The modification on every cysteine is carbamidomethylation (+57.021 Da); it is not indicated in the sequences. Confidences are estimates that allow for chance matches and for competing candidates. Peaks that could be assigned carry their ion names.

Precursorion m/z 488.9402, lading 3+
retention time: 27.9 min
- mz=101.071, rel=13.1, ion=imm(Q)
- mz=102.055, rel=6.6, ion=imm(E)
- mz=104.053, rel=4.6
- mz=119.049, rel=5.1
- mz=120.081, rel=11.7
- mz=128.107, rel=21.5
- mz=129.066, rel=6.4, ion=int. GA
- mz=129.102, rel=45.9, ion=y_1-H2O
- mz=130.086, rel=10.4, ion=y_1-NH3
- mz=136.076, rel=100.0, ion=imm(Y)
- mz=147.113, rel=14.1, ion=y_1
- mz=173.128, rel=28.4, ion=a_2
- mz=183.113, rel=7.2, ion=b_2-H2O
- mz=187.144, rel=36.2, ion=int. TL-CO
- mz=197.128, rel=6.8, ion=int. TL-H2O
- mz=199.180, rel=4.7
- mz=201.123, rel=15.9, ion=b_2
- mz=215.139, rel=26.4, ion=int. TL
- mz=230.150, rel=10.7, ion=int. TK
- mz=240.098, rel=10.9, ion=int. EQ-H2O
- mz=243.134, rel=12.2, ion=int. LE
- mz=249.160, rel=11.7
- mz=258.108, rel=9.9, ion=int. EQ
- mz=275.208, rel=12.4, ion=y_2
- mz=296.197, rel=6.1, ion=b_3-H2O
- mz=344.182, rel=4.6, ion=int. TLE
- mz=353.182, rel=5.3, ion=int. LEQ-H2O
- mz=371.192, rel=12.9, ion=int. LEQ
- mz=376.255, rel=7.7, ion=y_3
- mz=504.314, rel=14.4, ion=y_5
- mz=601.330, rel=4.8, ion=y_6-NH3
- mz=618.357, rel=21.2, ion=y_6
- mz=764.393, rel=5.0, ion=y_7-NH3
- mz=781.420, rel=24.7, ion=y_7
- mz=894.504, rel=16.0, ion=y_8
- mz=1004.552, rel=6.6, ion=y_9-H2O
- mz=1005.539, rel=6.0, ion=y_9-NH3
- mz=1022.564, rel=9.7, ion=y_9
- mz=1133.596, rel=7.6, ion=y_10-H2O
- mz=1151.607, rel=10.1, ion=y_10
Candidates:
1. VTLEQLYNGATKK: 99%
PTMs: none; Theoretical neutral mass: 1463.7984 Da; Backbone bonds with an ion: 10 of 12; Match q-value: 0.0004; Protein match: HSP40, subfamily A (PF3D7_1437900, Q8IL88); Position in protein: 128-140; Taxon: Plasmodium falciparum; Neutral mass: 1463.799 Da; Residues whose order the peaks leave open: V1-T2, G9-A10

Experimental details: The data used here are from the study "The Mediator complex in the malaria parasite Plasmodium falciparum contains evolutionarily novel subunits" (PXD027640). The sample originates from Plasmodium falciparum 3D7. Co-immunoprecipitation of HA-tagged PfMed31 from P. falciparum 3D7 parasites; bound proteins analysed by LC-MS/MS on a Q Exactive. Experimental condition: strain: 3D7; genotype: PfMed31 HA-tagged; treatment: bait: PfMed31-HA. The proteins were cleaved with trypsin. Instrument: Q Exactive.